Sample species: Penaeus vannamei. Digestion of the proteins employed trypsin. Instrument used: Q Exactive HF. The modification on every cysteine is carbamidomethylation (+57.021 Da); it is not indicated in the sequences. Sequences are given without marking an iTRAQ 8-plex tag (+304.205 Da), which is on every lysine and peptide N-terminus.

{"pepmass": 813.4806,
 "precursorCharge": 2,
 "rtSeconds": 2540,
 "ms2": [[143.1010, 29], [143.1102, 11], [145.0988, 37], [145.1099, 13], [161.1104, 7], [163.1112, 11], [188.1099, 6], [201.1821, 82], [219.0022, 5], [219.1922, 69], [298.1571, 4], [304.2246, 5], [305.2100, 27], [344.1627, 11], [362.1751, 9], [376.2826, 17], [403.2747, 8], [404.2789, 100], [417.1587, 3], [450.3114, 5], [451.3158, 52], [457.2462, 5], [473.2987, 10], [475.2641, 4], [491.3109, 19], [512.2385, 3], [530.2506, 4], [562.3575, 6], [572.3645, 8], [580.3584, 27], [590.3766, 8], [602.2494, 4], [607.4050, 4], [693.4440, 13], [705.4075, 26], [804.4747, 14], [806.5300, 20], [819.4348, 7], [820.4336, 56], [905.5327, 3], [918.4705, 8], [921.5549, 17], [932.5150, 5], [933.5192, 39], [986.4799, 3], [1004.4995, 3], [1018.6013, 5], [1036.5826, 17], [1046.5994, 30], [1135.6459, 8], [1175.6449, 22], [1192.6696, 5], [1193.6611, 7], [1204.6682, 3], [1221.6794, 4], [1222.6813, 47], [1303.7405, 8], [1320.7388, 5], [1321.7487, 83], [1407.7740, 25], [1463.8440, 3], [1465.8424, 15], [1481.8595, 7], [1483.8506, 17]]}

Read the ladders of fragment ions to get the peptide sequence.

Given a precursor m/z of 813.4806 and a charge of 2+, the neutral mass equals 1624.947 Da.

In the y series, reading runs from the C-terminus and begins at water plus a proton (19.018):
y1 451.3158: +432.2980 = K(+304.21)
y2 580.3584: +129.0426 = E
y3 693.4440: +113.0856 = L/I
y4 806.5300: +113.0860 = L/I
y5 921.5549: +115.0249 = D
y6 1036.5826: +115.0277 = D
y7 1135.6459: +99.0633 = V
y8 1222.6813: +87.0354 = S
MH+ exceeds the last y ion by 403.27, corresponding to V with the terminal +304.21

b ions in order from the N-terminus, measured from a proton (1.007):
b1 404.2789: +403.2716 = V with the terminal +304.21
b2 491.3109: +87.0320 = S
b3 590.3766: +99.0657 = V
b4 705.4075: +115.0309 = D
b5 820.4336: +115.0261 = D
b6 933.5192: +113.0856 = L/I
b7 1046.5994: +113.0802 = L/I
b8 1175.6449: +129.0455 = E
The last b ion falls 432.30 short of MH+ minus water, which corresponds to K(+304.21)

The assignment is VSVDDLIEK, and calculation gives its mass as 1624.950 Da. The mass differences alone cannot distinguish L from I.

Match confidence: almost certain
Fragment matches:
mz,ion
305.2100,cleaved tag
376.2826,a1
404.2789,b1
417.1587,int(SVDD)
451.3158,y1
473.2987,b2-H2O
491.3109,b2
572.3645,b3-H2O
580.3584,y2
590.3766,b3
693.4440,y3
705.4075,b4
804.4747,prec-H2O++
806.5300,y4
820.4336,b5
921.5549,y5
933.5192,b6
1018.6013,a7
1036.5826,y6
1046.5994,b7
1135.6459,y7
1175.6449,b8
1204.6682,y8-H2O
1222.6813,y8